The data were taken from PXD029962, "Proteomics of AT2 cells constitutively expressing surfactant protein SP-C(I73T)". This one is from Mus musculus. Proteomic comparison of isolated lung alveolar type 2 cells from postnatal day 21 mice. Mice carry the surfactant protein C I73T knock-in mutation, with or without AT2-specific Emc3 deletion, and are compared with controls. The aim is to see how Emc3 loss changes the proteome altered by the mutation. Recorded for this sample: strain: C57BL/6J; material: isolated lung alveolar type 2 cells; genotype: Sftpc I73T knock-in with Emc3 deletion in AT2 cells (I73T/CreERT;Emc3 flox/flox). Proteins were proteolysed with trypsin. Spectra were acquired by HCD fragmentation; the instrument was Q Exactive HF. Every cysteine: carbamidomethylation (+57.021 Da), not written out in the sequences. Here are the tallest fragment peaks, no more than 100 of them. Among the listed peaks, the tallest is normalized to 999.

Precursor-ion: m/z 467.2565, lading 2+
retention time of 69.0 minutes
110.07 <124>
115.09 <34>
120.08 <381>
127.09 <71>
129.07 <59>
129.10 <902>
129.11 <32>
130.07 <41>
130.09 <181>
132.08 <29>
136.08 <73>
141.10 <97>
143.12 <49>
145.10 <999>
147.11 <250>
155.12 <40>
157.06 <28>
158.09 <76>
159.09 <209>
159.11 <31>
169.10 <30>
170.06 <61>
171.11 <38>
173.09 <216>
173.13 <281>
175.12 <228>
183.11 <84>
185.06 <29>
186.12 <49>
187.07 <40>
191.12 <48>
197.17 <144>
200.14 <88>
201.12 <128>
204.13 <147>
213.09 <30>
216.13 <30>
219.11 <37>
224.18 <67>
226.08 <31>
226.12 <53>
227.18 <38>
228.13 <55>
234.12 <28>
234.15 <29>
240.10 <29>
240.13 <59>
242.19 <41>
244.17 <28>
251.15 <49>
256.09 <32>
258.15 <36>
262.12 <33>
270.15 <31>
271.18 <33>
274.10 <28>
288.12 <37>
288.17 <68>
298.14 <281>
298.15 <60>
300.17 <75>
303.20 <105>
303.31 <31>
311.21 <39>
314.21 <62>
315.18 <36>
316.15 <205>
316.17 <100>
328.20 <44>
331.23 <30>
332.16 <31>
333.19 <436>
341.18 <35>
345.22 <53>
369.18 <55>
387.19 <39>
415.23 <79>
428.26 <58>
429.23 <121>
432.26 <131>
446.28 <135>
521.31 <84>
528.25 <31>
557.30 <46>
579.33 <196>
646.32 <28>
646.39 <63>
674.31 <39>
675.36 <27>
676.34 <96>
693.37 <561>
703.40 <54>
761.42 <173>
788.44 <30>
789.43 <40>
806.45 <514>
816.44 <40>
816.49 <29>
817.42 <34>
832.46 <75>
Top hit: TAN(deam)SLLWK
Estimated confidence: confident
Next best: none found
PTMs: deamidation on N3 | Formula: C43H68N10O13 | Theoretical neutral mass: 932.4967 Da | Explained intensity: 43% | Protein: Carboxylesterase 1D (Ces1d, Q8VCT4) | Species: Mus musculus | Order not shown by the fragments: S4-L5
Fragment ions: 147.11: y1; 333.19: y2; 446.28: y3; 646.39: y5; 761.42: y6; 832.46: y7; 173.09: b2; 288.12: b3; 129.10: y1-H2O; 130.09: y1-NH3; 315.18: y2-H2O; 316.17: y2-NH3; 145.10: a2; 256.09: int. AN(deam)S-H2O; 274.10: int. AN(deam)S; 298.14: int. N(deam)SL-H2O; 314.21: int. SLL; 316.15: int. N(deam)SL; 387.19: int. AN(deam)SL; 429.23: int. N(deam)SLL; 159.09: imm(W)